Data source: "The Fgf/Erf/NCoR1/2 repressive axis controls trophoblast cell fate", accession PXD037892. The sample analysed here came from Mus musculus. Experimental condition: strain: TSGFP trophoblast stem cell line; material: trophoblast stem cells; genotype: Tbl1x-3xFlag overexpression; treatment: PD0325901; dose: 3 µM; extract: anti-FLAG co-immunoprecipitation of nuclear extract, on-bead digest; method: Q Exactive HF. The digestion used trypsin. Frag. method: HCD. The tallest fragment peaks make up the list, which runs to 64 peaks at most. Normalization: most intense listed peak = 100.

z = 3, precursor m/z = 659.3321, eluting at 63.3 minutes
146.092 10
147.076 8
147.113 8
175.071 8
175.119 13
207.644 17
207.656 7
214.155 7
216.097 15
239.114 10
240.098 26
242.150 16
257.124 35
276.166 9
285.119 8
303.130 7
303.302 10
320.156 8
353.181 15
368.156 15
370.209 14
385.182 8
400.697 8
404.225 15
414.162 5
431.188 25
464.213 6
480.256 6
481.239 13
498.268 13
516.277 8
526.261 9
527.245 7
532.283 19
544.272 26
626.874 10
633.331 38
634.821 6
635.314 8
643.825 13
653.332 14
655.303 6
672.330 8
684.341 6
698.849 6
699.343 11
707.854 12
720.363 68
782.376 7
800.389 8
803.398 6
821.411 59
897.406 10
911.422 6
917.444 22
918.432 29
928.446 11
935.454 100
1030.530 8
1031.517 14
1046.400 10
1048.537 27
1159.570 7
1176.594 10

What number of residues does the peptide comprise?
Its length is 17 residues.

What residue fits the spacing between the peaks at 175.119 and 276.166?
Gap: 101.047 | Match: threonine (T) | Residue mass: 101.048

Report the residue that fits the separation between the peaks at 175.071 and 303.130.
Observed 128.059, residue mass 128.059, matched to glutamine (Q).

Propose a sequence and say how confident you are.
- SSQQLQQQLNTSTQQTR: 0.99

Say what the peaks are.
  935.454 y_8
  720.363 y_6
  821.411 y_7
  633.331 y_5
  257.124 int QQ
  918.432 y_8-17
  1048.537 y_9
  544.272 b_5
  431.188 b_4
  917.444 y_8-18
  532.283 y_4
  242.150 int QL
  404.225 y_3
  216.097 int SQ
  1031.517 y_9-17
  370.209 int QQL
  653.332 precursor-18^3
  643.825 y_11-18^2
  175.119 y_1
  498.268 int QQLQ
  707.854 y_12-18^2
  928.446 b_8
  1176.594 y_10
  526.261 b_5-18
  276.166 y_2
  285.119 b_3-18
  175.071 b_2
  672.330 b_6
  800.389 b_7
  516.277 a_5
  385.182 int QQQ
  1030.530 y_9-18
  147.076 a_2
  303.130 b_3
  214.155 int QL-28
  1159.570 y_10-17
  782.376 b_7-18
  527.245 b_5-17
  911.422 b_8-17
  655.303 b_6-17
  803.398 y_7-18
  414.162 b_4-17

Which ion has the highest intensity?
The annotation at m/z 935.454 is y_8, which stands for the last 8 residues (NTSTQQTR), charge 1+.